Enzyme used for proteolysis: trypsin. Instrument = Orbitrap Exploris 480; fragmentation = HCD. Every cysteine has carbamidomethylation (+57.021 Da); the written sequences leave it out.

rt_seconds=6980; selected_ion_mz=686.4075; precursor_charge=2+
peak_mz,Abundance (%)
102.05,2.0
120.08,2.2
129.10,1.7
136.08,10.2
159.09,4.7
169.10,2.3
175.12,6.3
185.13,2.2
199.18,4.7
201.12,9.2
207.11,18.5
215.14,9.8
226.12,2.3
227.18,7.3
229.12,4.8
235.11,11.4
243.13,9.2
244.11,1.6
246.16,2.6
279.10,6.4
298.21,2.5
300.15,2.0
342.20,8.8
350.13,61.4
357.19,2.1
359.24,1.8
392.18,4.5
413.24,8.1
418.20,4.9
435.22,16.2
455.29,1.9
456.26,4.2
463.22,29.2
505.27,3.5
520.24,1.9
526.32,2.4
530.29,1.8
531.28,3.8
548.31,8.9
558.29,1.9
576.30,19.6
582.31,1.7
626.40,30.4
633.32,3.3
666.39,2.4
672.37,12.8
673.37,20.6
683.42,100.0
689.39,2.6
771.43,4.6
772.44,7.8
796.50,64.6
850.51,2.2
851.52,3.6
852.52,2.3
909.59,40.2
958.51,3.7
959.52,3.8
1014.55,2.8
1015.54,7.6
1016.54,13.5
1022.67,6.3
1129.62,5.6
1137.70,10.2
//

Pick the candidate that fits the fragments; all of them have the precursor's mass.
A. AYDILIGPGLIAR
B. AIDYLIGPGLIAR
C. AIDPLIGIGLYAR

The answer is A. Looking at matched b and y ions, we get 14 for A, 12 for B and 5 for C.

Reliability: 0.90
Identified fragments: 683.42 is y7; 796.50 is y8; 350.13 is b3; 909.59 is y9; 626.40 is y6; 463.22 is b4; 576.30 is b5; 207.11 is a2; 435.22 is a4; 235.11 is b2; 1137.70 is y11; 136.08 is Imm-Y; 201.12 is int. DI-CO; 548.31 is a5; 342.20 is int. DIL; 227.18 is int. IL; 279.10 is int. YD; 1022.67 is y10; 175.12 is y1; 229.12 is int. DI; 199.18 is int. IL-CO; 392.18 is int. YDI; 505.27 is int. YDIL; 246.16 is y2; 689.39 is b6; 298.21 is int. LIA; 666.39 is y7-NH3; 185.13 is int. IA; 558.29 is b5-H2O; 455.29 is int. DILI; 359.24 is y3